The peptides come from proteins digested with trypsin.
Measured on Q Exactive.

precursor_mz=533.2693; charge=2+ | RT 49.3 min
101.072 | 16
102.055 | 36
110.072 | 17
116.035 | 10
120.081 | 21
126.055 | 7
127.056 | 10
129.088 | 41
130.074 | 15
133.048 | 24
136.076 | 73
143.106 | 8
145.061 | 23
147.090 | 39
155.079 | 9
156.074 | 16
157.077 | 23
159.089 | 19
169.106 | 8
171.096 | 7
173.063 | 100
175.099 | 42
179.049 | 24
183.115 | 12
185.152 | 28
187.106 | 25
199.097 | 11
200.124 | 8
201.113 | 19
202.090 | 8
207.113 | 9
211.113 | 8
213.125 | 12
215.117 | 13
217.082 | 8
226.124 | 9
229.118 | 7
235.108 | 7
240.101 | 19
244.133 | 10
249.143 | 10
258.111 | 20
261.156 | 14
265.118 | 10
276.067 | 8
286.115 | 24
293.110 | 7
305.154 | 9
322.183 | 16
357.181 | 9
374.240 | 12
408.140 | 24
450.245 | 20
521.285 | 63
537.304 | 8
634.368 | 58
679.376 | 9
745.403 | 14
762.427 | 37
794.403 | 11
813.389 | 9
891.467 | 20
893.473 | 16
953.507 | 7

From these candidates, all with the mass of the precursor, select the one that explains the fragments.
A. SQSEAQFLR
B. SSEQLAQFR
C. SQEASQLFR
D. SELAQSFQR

B
The matched b and y ions number 1 for A, 6 for B, 1 for C and 2 for D.

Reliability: high, 99%
Peak assignments: y4 = 521.285 | y5 = 634.368 | y6 = 762.427 | imm. E = 102.055 | imm. F = 120.081 | y3 = 450.245 | y7 = 891.467 | y2 = 322.183 | imm. Q = 101.072 | y6-NH3 = 745.403